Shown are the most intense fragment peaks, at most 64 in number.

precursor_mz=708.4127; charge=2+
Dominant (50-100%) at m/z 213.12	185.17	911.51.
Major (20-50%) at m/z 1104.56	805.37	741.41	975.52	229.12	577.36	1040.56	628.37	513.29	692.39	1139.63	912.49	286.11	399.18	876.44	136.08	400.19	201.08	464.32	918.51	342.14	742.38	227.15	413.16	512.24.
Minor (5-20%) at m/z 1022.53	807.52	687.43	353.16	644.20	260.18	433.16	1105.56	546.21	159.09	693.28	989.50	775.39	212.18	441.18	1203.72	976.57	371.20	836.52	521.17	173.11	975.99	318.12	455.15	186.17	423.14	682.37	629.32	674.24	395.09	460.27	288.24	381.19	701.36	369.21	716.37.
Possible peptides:
* VLVEGLIDLGM[+15.9949]LK (confidence 0.99)
Calculated monoisotopic mass: 1414.8105 Da; Precursor error: +0.2 ppm; Share of listed intensity explained: 35%; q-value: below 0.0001; Species: Trichodesmium erythraeum; Neutral mass: 1414.811 Da; Order taken from the database: V1-L2, G10-M11, L12-K13
Interpreted peaks:
| m/z | ion |
|---|---|
| 260.18 | y2+ |
| 464.32 | y4+ |
| 577.36 | y5+ |
| 692.39 | y6+ |
| 805.37 | y7+ |
| 918.51 | y8+ |
| 975.52 | y9+ |
| 1104.56 | y10+ |
| 1203.72 | y11+ |
| 213.12 | b2+ |
| 441.18 | b4+ |
| 423.14 | b4-H2O+ |
| 185.17 | a2+ |
| 413.16 | a4+ |
| 693.28 | y6+ isotope |
| 1105.56 | y10+ isotope |

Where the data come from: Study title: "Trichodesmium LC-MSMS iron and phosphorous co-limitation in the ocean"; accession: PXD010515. Material from Trichodesmium erythraeum IMS101 was analysed. The sample: strain: IMS101. The peptides come from proteins digested with trypsin. Spectra were acquired on Orbitrap Fusion. Fragments were measured at unit resolution, so match them within 0.5 m/z.